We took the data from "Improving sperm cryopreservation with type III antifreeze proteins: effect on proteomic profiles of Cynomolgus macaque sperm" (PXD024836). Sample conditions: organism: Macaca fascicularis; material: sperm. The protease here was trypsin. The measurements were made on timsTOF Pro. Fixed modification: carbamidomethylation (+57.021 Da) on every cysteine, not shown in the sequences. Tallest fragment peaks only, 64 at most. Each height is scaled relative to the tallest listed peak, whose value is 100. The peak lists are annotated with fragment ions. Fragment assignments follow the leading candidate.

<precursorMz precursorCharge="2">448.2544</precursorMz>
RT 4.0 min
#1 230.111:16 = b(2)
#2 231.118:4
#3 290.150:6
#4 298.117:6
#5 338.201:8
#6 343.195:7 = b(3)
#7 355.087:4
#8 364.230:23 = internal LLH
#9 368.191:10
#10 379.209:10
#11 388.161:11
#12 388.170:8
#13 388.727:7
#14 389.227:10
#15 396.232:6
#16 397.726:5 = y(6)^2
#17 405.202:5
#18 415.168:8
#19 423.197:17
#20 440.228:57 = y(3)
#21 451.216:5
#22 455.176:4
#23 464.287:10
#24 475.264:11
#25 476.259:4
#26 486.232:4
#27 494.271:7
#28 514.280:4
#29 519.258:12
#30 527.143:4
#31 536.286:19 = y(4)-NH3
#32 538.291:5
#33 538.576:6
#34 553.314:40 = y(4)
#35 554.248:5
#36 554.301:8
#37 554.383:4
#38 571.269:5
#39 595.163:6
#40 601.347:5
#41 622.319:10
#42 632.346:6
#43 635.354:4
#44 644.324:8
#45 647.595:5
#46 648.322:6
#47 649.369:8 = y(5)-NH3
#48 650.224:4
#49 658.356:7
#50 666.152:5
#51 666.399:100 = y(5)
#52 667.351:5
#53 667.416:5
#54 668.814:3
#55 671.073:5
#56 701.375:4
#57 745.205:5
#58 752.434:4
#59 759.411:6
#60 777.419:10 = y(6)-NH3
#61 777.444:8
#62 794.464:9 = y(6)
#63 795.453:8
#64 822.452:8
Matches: {"TQLLHQR": 0.90}
Elemental formula: C38H66N14O11
Calculated mass: 894.5035 Da
Error: -10.4 ppm
Share of listed intensity explained: 46%
Bonds covered: 4 of 6
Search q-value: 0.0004
Observed mass: 894.494 Da